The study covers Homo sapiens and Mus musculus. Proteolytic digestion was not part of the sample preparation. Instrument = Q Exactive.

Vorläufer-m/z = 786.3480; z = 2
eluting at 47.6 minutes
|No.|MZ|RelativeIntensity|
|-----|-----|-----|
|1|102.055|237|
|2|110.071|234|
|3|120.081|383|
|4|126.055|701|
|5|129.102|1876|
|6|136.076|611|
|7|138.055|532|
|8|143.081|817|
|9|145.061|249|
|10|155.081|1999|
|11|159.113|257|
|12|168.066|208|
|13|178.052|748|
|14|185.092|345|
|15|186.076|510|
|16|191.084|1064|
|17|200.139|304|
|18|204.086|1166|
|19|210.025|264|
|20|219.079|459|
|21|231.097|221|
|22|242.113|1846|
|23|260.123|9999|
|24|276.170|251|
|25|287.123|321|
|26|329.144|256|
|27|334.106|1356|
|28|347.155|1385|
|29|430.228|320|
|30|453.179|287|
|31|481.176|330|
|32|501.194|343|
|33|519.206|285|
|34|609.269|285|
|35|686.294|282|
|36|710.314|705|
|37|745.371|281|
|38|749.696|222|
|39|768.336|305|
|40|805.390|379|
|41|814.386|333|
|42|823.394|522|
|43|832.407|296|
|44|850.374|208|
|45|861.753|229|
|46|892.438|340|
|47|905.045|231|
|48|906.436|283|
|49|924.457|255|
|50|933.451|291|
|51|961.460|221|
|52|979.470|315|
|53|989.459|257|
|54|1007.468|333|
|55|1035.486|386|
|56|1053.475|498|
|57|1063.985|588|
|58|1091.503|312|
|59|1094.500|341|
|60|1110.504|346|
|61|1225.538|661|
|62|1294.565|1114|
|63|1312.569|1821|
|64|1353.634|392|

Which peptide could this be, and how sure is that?
SMDFKTLTEGDSPGS, near certain

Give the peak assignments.
m/z 260.123: y3
m/z 155.081: internal PG
m/z 242.113: y3-H2O
m/z 1312.569: b12
m/z 347.155: y4
m/z 334.106: b3
m/z 1294.565: b12-H2O
m/z 191.084: a2
m/z 710.314: b6
m/z 1225.538: b11
m/z 823.394: b7
m/z 1053.475: b9
m/z 219.079: b2
m/z 1353.634: y13
m/z 1035.486: b9-H2O
m/z 120.081: imm F
m/z 805.390: b7-H2O
m/z 1110.504: b10
m/z 185.092: internal SP
m/z 501.194: y6-H2O
m/z 481.176: b4
m/z 1091.503: y11
m/z 453.179: a4
m/z 519.206: y6
m/z 609.269: b5
m/z 906.436: b8-H2O
m/z 329.144: y4-H2O
m/z 924.457: b8
m/z 276.170: internal FK
m/z 145.061: y2-H2O
m/z 102.055: imm E
m/z 231.097: internal TE